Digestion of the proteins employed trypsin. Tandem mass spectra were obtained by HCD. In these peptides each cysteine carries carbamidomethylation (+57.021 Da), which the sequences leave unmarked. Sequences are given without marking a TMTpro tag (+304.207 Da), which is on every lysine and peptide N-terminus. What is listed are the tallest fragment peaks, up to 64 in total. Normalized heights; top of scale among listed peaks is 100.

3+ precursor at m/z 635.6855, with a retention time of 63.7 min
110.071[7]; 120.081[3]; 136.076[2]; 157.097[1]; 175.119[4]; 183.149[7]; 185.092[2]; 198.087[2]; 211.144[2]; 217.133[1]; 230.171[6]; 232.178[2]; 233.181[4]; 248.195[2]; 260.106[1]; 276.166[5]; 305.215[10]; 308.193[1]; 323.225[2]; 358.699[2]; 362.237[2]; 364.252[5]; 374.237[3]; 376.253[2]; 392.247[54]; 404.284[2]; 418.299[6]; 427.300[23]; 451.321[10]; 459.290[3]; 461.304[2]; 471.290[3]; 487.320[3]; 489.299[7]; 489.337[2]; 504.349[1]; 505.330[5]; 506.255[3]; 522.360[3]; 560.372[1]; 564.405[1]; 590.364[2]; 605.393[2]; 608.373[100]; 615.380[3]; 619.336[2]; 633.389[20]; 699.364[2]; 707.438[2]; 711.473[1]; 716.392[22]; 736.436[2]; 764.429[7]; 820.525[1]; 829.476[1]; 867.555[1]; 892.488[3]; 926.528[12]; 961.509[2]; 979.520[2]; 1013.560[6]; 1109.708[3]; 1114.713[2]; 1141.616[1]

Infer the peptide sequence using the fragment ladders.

The precursor is at m/z 635.6855, its charge is 3+, and its neutral mass is 1904.035 Da.

Reading the y ions from the C-terminus, with water plus a proton (19.018) as the start:
y1 175.119: +156.101 = R
y2 276.166: +101.047 = T
y4 506.255: +230.089 = perhaps E + T, or M + V (order unknown)
y5 619.336: +113.081 = L/I
y6 716.392: +97.056 = P
y7 829.476: +113.084 = L/I
y8 926.528: +97.052 = P
y9 1013.560: +87.032 = S
y10 1141.616: +128.056 = Q
From the final y ion to the whole peptide (MH+): 763.43 = a stretch that the mass alone does not identify

From a start of one proton (1.007), the b ions read from the N-terminal end:
b1 418.299: +417.292 = L/I with the terminal +304.21
b2 505.330: +87.031 = S
b3 633.389: +128.059 = Q
b4 764.429: +131.040 = M
b5 892.488: +128.059 = Q
b6 979.520: +87.032 = S

Reading, N- to C-terminus: LSQMQSPLPL{230.089}TR (unresolved stretches are given as masses). Read L as L or I.

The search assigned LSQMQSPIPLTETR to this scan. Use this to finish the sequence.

230.089 Da is TE, whose residues add up to 230.090.
Whole peptide: calculated 1904.036 Da, measured 1904.035.

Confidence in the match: firm
Peak identities: 175.119 [y1] | 276.166 [y2] | 305.215 [tag ion] | 358.699 [y6++] | 418.299 [b1] | 487.320 [b2-H2O] | 505.330 [b2] | 506.255 [y4] | 605.393 [a3] | 615.380 [b3-H2O] | 619.336 [y5] | 633.389 [b3] | 699.364 [y6-NH3] | 716.392 [y6] | 736.436 [a4] | 764.429 [b4] | 829.476 [y7] | 892.488 [b5] | 926.528 [y8] | 961.509 [b6-H2O] | 979.520 [b6] | 1013.560 [y9] | 1141.616 [y10]